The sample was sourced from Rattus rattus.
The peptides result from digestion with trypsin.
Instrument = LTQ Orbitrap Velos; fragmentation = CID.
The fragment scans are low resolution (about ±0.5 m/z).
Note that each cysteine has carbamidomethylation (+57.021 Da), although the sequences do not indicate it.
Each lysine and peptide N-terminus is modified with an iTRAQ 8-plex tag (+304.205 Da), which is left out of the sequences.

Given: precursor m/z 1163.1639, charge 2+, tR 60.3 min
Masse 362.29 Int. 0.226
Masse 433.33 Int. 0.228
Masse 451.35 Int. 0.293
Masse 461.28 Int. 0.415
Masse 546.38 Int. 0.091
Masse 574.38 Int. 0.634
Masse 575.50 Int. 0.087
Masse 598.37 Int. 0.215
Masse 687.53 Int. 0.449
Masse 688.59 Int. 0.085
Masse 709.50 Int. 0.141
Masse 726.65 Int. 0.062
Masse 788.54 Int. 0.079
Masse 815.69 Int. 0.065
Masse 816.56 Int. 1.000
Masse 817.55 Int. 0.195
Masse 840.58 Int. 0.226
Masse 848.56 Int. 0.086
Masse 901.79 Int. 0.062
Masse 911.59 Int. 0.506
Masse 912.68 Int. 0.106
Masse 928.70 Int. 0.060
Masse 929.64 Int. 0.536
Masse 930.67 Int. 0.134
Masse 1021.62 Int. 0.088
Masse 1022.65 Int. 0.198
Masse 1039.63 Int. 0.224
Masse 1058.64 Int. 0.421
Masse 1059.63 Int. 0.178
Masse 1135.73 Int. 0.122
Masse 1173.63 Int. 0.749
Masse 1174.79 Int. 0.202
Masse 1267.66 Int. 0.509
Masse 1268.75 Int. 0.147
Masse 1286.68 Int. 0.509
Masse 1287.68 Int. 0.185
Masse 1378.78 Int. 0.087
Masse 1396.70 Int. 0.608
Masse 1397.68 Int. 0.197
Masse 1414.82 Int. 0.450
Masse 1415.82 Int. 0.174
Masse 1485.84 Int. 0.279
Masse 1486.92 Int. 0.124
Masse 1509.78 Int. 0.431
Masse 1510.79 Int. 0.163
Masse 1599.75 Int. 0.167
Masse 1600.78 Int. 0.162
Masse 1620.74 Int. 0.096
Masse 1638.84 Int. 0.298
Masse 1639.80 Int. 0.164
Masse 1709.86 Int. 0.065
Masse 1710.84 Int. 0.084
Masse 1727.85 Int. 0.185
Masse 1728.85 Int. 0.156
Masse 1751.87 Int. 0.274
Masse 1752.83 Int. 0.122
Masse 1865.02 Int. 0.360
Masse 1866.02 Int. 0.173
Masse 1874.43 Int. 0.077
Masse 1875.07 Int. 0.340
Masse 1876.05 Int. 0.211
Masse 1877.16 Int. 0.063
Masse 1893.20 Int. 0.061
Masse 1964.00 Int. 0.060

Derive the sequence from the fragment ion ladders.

The precursor at m/z 1163.1639 with charge 2+ has a neutral mass of 2324.313 Da.

The y series goes from the C-terminus, and its starting value is water plus a proton (19.018):
y1 451.35: +432.33 = K(+304.21)
y2 598.37: +147.02 = F
y4 840.58: +242.21 = a mass that would fit E + L/I, or N + Q
y6 1039.63: +199.05 = a mass that would fit A + Q
y8 1267.66: +228.03 = a mass that would fit D + L/I, or E + V, or M + P, or N + N
y9 1396.70: +129.04 = E
y10 1509.78: +113.08 = L/I
y11 1638.84: +129.06 = E
y12 1751.87: +113.03 = L/I
y13 1865.02: +113.15 = L/I
y14 1964.00: +98.98 = V
From the last y ion to the intact peptide (MH+): 361.32 = G with the terminal +304.21

Beginning at a proton (1.007), read the b ions from the N-terminus:
b1 362.29: +361.28 = G with the terminal +304.21
b2 461.28: +98.99 = V
b3 574.38: +113.10 = L/I
b4 687.53: +113.15 = L/I
b5 816.56: +129.03 = E
b6 929.64: +113.08 = L/I
b7 1058.64: +129.00 = E
b8 1173.63: +114.99 = D
b9 1286.68: +113.05 = L/I
b10 1414.82: +128.14 = Q
b11 1485.84: +71.02 = A
b12 1599.75: +113.91 = N
b13 1727.85: +128.10 = Q
b14 1875.07: +147.22 = F
Taking water and the last b ion from MH+ leaves 432.24 = K(+304.21)

For the matched peptide, GVLLEIEDLQANQFK, the calculated mass is 2324.320 Da. Caveat: nothing in these steps tells L from I.

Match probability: 0.99
Ion assignments:
362.29 b1
433.33 a2 or y1-H2O
451.35 y1
461.28 b2
546.38 a3
574.38 b3
575.50 b3 M+1
598.37 y2
687.53 b4
688.59 b4 M+1
709.50 y3-NH3
788.54 a5
816.56 b5
817.55 b5 M+1
840.58 y4
901.79 a6
911.59 y5 or b6-H2O
929.64 b6
930.67 b6 M+1
1021.62 y6-H2O
1039.63 y6
1058.64 b7
1059.63 b7 M+1
1135.73 y7-NH3
1173.63 b8
1174.79 b8 M+1
1267.66 y8
1286.68 b9
1287.68 b9 M+1
1378.78 y9-H2O
1396.70 y9
1397.68 y9 M+1
1414.82 b10
1415.82 b10 M+1
1485.84 b11
1486.92 b11 M+1
1509.78 y10
1510.79 y10 M+1
1599.75 b12
1600.78 b12 M+1
1638.84 y11
1639.80 y11 M+1
1709.86 b13-H2O
1710.84 b13-NH3
1727.85 b13
1728.85 b13 M+1
1751.87 y12
1752.83 y12 M+1
1865.02 y13
1866.02 y13 M+1
1875.07 b14
1876.05 b14 M+1
1964.00 y14